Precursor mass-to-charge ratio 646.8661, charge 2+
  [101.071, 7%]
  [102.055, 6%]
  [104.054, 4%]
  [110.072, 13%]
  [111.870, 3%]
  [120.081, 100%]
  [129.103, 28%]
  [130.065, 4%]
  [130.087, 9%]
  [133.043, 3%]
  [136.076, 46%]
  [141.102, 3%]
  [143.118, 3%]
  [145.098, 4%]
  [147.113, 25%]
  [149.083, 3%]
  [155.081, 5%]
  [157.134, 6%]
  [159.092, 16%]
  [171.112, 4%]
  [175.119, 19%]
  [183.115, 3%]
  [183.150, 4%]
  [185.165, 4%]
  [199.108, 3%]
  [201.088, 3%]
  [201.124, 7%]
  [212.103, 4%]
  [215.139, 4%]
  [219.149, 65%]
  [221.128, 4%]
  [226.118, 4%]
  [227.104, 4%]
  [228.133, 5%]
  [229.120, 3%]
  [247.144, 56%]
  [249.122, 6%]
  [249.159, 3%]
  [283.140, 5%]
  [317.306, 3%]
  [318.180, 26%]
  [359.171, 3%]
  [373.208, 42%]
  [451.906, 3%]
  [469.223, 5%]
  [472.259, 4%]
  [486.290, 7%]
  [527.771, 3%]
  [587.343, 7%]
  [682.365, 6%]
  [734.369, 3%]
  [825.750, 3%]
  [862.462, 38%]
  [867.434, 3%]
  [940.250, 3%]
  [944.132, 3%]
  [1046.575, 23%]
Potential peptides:
* VFAIFQTLPEK, probability 99%
Calculated mass: 1291.7176 Da
Precursor error: +0.0 ppm
Backbone bonds with an ion: 7 of 10
Taxon: Trypanosoma brucei
Residues the ladder does not order: V1-F2, F5-Q6, P9-E10
Peaks accounted for: 147.113 is y1; 373.208 is y3; 486.290 is y4; 587.343 is y5; 862.462 is y7; 1046.575 is y9; 247.144 is b2; 318.180 is b3; 129.103 is y1-H2O; 130.087 is y1-NH3; 219.149 is a2; 199.108 is internal PE-CO; 215.139 is internal TL; 227.104 is internal PE; 101.071 is Imm-Q; 102.055 is Imm-E; 120.081 is Imm-F

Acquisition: Sample source (organism): Trypanosoma brucei. Recorded for this sample: material: cells; time: bloodstream form. Proteolysis: trypsin. Acquired on Q Exactive. Multiply charged fragments may be listed at their singly charged m/z, since the data were charge-deconvoluted.